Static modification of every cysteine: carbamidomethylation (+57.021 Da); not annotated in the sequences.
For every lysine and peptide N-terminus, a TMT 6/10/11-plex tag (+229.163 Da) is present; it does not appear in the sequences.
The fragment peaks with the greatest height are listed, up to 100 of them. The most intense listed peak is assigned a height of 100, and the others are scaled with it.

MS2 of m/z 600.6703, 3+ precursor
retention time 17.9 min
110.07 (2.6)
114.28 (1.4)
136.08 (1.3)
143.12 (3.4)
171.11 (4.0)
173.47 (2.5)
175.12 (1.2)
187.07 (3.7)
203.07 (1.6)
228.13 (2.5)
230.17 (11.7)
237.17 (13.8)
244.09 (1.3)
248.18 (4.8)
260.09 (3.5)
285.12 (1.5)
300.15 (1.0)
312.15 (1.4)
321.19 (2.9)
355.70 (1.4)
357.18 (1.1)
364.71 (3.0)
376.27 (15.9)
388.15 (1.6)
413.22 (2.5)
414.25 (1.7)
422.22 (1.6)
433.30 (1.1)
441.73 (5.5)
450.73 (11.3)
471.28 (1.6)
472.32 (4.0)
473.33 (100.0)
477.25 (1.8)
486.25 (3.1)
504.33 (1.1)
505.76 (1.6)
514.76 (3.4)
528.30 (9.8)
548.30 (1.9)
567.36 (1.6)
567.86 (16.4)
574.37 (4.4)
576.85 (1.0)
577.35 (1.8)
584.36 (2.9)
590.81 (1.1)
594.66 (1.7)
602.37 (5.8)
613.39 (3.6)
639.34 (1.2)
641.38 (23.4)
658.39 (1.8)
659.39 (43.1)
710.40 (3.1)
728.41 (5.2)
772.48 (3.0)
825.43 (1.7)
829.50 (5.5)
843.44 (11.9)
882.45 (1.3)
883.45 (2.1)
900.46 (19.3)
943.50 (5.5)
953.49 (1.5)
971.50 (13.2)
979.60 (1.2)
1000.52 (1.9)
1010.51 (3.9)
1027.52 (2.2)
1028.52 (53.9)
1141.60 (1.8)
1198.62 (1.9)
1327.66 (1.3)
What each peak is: y_1 +K (376.27), y_2 +P (473.33), y_2++ (237.17), y_3 +E (602.37), y_4 +G (659.39), y_5 +L (772.48), y_6 +G (829.50), b_2 +PS (414.25), b_3 +G (471.28), b_4 +G (528.30), b_5 +L (641.38), b_6 +S (728.41), b_7 +D (843.44), b_8 +G (900.46), b_9 +A (971.50), b_10 +G (1028.52), b_11 +L (1141.60), b_12 +G (1198.62), b_13 +E (1327.66), y_3-H2O (584.36), y_4-H2O++ (321.19), b_6-H2O (710.40), b_7-H2O (825.43), b_8-H2O (882.45), b_9-H2O (953.49), b_10-H2O (1010.51), a_5 (613.39), a_9 (943.50), a_10 (1000.52), precursor-H2O+++ (594.66), int GL-CO (143.12), int GL (171.11), int GE (187.07), int SD (203.07), int GGL (228.13), int DGA (244.09), int SDG (260.09), int LGE (300.15), int GLGE (357.18), tag ion (230.17)
Possible peptides: {"PSGGLSDGAGLGEPK": "90%"}
Modified residues: only the fixed ones | Bond coverage: 13 of 14 | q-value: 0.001 | Organism: Chaetomium thermophilum | Termini: one end was not made by the enzyme | Residues the ladder does not order: P1-S2

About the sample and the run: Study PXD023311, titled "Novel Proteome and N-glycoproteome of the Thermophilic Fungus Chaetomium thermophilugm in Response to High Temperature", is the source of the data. Sample origin: Thermochaetoides thermophila. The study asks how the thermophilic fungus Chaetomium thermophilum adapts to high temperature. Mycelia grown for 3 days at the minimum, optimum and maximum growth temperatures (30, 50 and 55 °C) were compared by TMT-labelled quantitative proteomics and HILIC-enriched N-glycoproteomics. The sample: strain: CGMCC 3.17990; material: mycelium; medium: CCM medium; time: 3 days growth; temperature: 30, 50 and 55 °C mixed in one TMT set; fraction: 13. enzyme=trypsin. The mass spectrometer used was Q Exactive Plus, with HCD as the fragmentation method.